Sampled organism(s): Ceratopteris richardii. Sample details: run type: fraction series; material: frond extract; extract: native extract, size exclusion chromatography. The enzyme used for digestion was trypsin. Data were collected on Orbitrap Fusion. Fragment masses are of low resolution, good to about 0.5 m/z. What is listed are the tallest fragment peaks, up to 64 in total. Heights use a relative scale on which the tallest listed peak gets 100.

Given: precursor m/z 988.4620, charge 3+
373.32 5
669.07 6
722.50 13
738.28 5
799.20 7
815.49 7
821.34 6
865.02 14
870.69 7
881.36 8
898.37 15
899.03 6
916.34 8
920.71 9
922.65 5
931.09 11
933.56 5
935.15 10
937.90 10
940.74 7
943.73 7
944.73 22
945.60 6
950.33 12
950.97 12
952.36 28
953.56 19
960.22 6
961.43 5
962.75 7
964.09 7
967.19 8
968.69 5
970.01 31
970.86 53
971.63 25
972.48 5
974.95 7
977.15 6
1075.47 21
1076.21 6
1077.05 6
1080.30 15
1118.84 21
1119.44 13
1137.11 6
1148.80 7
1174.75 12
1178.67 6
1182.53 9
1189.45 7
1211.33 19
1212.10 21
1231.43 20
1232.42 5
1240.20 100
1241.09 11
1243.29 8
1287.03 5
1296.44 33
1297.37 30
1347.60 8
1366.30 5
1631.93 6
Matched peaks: b4 373.32; b9 815.49; y28+++ 950.33; y20++ 1075.47; y21++ 1118.84; y22++ 1182.53; y23++ 1211.33; y25++ 1296.44
Best match: DSAVLGGQSSDSVEQNGNNAHPVEEGPIR
Assignment confidence: probable
Close rivals: -
Molecular formula: C120H191N39O49
Precursor mass error: -0.4 ppm
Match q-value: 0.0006
Species: Ceratopteris richardii
Neutral mass: 2962.364 Da
Order not shown by the fragments: S2-V4, L5-G6, S10-R29